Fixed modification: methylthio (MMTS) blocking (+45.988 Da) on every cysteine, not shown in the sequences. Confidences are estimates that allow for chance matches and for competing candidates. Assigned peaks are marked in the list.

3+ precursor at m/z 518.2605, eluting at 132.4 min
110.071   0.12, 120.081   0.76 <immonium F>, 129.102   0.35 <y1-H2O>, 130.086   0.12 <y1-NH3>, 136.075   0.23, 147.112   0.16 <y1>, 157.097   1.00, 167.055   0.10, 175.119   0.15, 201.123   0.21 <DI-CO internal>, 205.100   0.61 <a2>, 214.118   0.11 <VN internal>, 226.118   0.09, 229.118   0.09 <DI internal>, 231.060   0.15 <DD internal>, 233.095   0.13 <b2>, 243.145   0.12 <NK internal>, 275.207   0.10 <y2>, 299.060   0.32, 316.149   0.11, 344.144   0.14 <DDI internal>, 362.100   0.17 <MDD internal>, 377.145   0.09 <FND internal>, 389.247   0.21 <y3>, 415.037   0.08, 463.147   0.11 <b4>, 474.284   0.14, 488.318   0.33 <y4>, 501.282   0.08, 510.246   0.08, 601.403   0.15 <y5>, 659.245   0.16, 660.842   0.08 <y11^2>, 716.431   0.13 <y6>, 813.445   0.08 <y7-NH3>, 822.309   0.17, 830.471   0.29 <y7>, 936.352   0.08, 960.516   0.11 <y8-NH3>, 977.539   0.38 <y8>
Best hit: TMDDIFNDIVNKK
P(correct): 99%
Competing matches: nothing close
Molecular formula: C67H109N17O23S; Precursor mass error: -0.4 ppm; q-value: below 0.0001; Organism: Saccharomyces cerevisiae

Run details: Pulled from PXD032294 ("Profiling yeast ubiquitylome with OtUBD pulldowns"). Sampled organism(s): Saccharomyces cerevisiae. Recorded for this sample: material: whole cell lysate, affinity pulldown eluate; medium: YPD; time: mid-exponential phase. Protease for the digest: trypsin. MS used: Q Exactive.